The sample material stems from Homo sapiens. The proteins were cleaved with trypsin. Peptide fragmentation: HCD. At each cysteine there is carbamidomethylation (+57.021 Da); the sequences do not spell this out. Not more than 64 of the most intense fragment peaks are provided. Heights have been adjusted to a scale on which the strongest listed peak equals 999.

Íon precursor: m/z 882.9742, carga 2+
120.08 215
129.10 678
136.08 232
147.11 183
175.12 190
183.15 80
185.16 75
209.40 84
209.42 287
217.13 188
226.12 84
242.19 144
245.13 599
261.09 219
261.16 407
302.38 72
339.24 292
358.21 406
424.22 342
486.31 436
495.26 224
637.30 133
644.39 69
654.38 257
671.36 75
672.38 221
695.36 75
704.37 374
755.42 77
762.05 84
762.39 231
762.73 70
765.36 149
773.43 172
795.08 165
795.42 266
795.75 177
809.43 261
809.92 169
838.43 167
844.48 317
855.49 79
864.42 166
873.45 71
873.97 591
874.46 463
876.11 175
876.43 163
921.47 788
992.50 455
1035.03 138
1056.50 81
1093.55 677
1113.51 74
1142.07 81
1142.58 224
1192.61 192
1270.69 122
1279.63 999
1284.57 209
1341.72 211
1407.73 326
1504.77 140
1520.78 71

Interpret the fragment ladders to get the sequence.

The 2+ precursor at m/z 882.9742 corresponds to a neutral mass of 1763.934 Da.

For the y series, read from the C-terminus and start from water plus a proton (19.018):
y1 147.11: +128.09 = K
y2 261.16: +114.05 = N
y3 424.22: +163.06 = Y
y4 495.26: +71.04 = A
y(n) 921.47: +426.21 = an open gap
y(n) 992.50: +71.03 = A
y(n) 1093.55: +101.05 = T
y(n) 1279.63: +186.08 = W
y(n) 1407.73: +128.10 = K
From the end of the y ladder to the whole peptide (MH+): 357.21 = an open gap

From the N-terminus, the b series, with one proton (1.007) as its origin:
b2 245.13: +244.12 = tentatively F + P, or L/I + M, order unknown
b3 358.21: +113.08 = L/I
b4 486.31: +128.10 = K
b5 672.38: +186.07 = W
b6 773.43: +101.05 = T
b7 844.48: +71.05 = A
b(n) 1270.69: +426.21 = an open gap
b(n) 1341.72: +71.03 = A
b(n) 1504.77: +163.05 = Y
From the last b ion up to MH+ less water: 242.16 = an open gap

These singly charged ions give only part of the sequence: [244.12]LKWTA[426.21]AYNK. Mass does not tell L from I, so L stands for either.

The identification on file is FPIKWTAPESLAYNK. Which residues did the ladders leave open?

- FP: calculated 244.121, observed 244.12
- PESL: calculated 426.211, observed 426.21
Peptide mass: 1763.925 Da (calculated).

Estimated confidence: 90%
Matched peaks:
mz,ion
147.11,y1
261.16,y2
424.22,y3
495.26,y4
921.47,y8
992.50,y9
1093.55,y10
1279.63,y11
1407.73,y12
704.37,y12^2
809.43,y14^2
245.13,b2
358.21,b3
486.31,b4
672.38,b5
773.43,b6
844.48,b7
1270.69,b11
1341.72,b12
671.36,b12^2
1504.77,b13
809.92,b14^2
129.10,y1-H2O
654.38,b5-H2O
755.42,b6-H2O
217.13,a2
644.39,a5
873.97,p-H2O^2
874.46,p-NH3^2
242.19,int. IK
339.24,int. PIK
120.08,imm(F)
136.08,imm(Y)